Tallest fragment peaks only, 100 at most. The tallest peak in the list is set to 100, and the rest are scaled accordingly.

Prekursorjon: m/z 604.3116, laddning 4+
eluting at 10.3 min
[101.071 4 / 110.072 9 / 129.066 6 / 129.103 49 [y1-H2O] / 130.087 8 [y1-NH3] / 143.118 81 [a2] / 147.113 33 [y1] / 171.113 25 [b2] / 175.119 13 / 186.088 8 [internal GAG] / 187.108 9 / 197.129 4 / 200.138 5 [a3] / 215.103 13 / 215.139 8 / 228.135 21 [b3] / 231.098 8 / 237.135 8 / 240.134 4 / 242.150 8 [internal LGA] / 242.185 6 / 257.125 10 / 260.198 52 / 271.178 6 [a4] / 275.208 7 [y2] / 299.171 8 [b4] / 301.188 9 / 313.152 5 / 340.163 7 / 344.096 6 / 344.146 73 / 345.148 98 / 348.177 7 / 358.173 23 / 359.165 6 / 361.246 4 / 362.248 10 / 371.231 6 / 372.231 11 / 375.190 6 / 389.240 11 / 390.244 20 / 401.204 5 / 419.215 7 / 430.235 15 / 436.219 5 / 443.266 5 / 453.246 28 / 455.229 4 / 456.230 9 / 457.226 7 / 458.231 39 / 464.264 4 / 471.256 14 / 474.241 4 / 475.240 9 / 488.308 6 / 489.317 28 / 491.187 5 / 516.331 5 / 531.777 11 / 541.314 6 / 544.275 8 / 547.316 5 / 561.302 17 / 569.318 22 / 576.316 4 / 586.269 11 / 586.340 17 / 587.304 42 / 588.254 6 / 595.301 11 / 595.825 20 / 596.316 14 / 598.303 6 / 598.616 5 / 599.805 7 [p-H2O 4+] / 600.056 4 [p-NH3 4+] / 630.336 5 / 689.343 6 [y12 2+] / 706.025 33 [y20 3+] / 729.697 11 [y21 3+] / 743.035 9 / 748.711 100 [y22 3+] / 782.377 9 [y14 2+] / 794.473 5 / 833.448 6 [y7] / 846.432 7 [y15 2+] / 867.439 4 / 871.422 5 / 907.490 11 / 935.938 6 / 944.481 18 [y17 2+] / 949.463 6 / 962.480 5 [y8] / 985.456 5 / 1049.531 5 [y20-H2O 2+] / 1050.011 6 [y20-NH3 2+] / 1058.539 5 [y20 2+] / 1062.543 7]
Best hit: GLGAGGNPVKGEESAKENSEEVKK (prob. 0.90)
Mods: none
Error: +3.6 ppm
Matched intensity: 34%
Cleavages seen: 11 of 23
Species: Methanococcus maripaludis
Observed mass: 2413.217 Da
Stretches of unproven order: G1-L2, G5-N7, P8-V9, G11-E12, E13-K16, N18-V22

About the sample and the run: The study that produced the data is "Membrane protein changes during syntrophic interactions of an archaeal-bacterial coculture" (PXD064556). Species in the dataset: Nitratidesulfovibrio vulgaris str. Hildenborough and Methanococcus maripaludis S2. Digest: trypsin. Spectra were recorded on Orbitrap Exploris 480 using HCD fragmentation.